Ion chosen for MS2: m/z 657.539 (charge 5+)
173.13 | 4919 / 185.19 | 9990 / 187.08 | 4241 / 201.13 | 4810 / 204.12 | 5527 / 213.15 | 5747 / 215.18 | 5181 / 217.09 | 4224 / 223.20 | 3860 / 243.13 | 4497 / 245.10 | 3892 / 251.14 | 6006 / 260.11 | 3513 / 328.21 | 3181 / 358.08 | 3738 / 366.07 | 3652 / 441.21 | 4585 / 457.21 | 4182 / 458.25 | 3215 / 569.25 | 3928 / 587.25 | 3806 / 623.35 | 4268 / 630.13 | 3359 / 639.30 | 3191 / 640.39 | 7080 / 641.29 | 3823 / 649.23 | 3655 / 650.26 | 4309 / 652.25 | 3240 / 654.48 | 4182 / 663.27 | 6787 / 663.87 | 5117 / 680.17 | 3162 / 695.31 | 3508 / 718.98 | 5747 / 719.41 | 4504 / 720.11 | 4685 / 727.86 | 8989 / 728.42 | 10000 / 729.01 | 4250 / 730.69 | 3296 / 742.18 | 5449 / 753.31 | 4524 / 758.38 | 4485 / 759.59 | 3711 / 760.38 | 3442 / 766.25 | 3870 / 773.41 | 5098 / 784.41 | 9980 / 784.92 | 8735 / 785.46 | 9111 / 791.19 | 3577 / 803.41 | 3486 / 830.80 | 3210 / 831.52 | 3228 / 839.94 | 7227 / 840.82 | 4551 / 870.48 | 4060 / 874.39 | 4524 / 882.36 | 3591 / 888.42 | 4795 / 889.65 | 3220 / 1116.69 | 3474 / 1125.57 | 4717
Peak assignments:
a2: 185.19
b7: 784.41
y5: 640.39
b2: 213.15
y9: 1125.57
y6: 753.31
b4: 457.21
y4: 569.25
y5 isotope: 641.29
y7: 882.36
b3: 328.21
Hits:
- VLDELTLSKTDLEMQIESLNEELAYMKK (prob. 99%)
Modified residues: none
Elemental formula: C143H239N33O50S2
Explained intensity: 20%
Precursor neutral mass: 3282.659 Da
Stretches of unproven order: V1-L2, L5-L7, S8-L19, N20-E21, Y25-K28

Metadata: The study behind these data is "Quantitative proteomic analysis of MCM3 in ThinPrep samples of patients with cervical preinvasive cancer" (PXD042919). The sample material stems from Homo sapiens. Pilot clinical proteomics study testing whether proteins measured in residual ThinPrep cervical cytology samples (notably MCM3 and EVPL) can discriminate women with no lesion (NILM), ASC-US and low-grade lesion or worse (≥LSIL). These runs are the label-free DDA shotgun analyses of individual patient ThinPrep samples, measured in monthly batches on two Orbitrap instruments; targeted PRM was used for quantification. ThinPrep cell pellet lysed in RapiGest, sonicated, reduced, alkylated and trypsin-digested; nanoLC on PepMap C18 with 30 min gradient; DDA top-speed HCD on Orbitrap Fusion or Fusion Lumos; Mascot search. Sample details: material: cervical cytology cells (ThinPrep liquid-based sample); method: Orbitrap Fusion Lumos, DDA. Cleaved with trypsin. Fragment masses are of low resolution, good to about 0.5 m/z.